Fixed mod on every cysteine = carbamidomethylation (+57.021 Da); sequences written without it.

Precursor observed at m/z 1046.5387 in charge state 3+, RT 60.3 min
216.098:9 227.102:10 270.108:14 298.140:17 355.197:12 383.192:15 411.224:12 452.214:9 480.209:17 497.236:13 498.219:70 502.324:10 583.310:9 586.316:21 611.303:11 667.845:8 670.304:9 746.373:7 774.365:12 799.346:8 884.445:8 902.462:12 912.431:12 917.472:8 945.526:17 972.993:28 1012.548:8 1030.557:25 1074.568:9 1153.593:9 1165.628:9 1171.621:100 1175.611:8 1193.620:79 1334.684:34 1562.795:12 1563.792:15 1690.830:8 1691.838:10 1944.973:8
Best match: KYPAELAGSLYPN(deam)GIDIYPESQLDELIK
Confidence: fairly high, 85%
PTMs: deamidation on N13
Precursor mass error: +2.8 ppm
Cleavages seen: 10 of 27
Protein: CobW/HypB/UreG nucleotide-binding domain-containing protein (COPRO5265_1089, B5Y9F3)
Protein's organism: Coprothermobacter proteolyticus
Neutral mass: 3136.594 Da
Annotation:
int. SQ: 216.10
int. PE: 227.10
int. PN(deam)G: 270.11
int. PAE: 298.14
int. PN(deam)GI: 383.19
int. PAEL: 411.22
int. PN(deam)GID: 498.22
y4: 502.32
y10 2+: 586.32
int. PN(deam)GIDI: 611.30
y11 2+: 667.85
int. PESQLD: 670.30
b17 2+: 902.46
b9: 917.47
y8: 945.53
y17 2+: 972.99
b10-H2O: 1012.55
b10: 1030.56
y9: 1074.57
a11: 1165.63
y10: 1171.62
b11-H2O: 1175.61
b11: 1193.62
y11: 1334.68
y13: 1562.80
y13 M+1: 1563.79
b16: 1690.83
b16 M+1: 1691.84
y17: 1944.97

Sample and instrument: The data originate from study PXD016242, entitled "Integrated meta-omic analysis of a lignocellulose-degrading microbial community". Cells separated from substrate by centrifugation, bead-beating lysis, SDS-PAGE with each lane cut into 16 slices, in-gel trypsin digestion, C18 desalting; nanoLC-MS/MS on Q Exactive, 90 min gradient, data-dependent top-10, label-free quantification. Sample details: organism: SEM1b microbial consortium (Ruminiclostridium thermocellum, Coprothermobacter proteolyticus, Methanothermobacter thermautotrophicus and others); material: cells from culture; medium: spruce cellulose medium; time: 23 h. The digesting enzyme was trypsin. Instrument and fragmentation method: Q Exactive, HCD.